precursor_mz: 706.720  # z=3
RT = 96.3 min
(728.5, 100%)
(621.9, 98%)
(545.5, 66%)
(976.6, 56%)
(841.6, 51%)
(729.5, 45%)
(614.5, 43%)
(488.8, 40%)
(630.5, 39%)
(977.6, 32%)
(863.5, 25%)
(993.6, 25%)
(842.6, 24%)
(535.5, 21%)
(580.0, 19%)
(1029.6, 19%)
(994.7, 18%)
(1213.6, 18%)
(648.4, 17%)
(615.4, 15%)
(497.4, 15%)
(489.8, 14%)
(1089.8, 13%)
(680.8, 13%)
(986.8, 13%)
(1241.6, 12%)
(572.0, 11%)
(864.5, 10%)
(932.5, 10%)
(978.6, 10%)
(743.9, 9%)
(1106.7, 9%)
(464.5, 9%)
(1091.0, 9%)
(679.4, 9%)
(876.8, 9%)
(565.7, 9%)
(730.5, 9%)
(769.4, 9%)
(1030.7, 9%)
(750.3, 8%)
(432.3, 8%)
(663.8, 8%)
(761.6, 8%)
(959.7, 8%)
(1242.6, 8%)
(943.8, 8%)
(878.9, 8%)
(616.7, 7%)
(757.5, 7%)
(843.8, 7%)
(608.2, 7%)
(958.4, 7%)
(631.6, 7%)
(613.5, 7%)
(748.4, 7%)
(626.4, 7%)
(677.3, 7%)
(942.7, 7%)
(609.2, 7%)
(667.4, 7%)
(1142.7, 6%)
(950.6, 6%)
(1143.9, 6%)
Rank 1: ISQYEK(carb)AILSTINPELQK (80%); or (carb)-ISQYEKAILSTINPELQK (5%)
Localization is not certain.
Ion assignments for the first candidate: 432.3 (b_7++), 488.8 (b_8++), 545.5 (b_9++), 572.0 (y_10++), 580.0 (b_10-H2O++), 614.5 (y_5), 615.4 (y_5 13C), 630.5 (b_11-H2O++), 728.5 (y_6), 729.5 (y_6 13C), 841.6 (y_7), 842.6 (y_7 13C), 863.5 (b_7), 864.5 (b_7 13C), 942.7 (y_8), 950.6 (y_16-H2O++), 976.6 (b_8), 977.6 (b_8 13C), 986.8 (b_17++), 1029.6 (y_9), 1030.7 (y_9 13C), 1089.8 (b_9), 1142.7 (y_10)

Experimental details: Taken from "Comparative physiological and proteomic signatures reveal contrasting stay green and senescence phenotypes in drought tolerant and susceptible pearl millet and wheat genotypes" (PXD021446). The study's record names Triticum aestivum and [Pennisetum] glaucum subsp. monodii. SDS/phenol protein extraction, SDS-PAGE pre-fractionation, in-gel trypsin digestion; 1 µg peptides on EASY-Spray C18 50 cm column, 90 min gradient, nESI-MS/MS on LTQ Orbitrap Elite, top-20 CID data-dependent acquisition; NSAF label-free quantification. Sample conditions: extract: total protein, SDS-PAGE pre-fractionated, in-gel tryptic digest. Peptides were generated by digestion with trypsin. Acquisition: CID on LTQ Orbitrap Elite. MS2 resolution: low (0.5 m/z tolerance).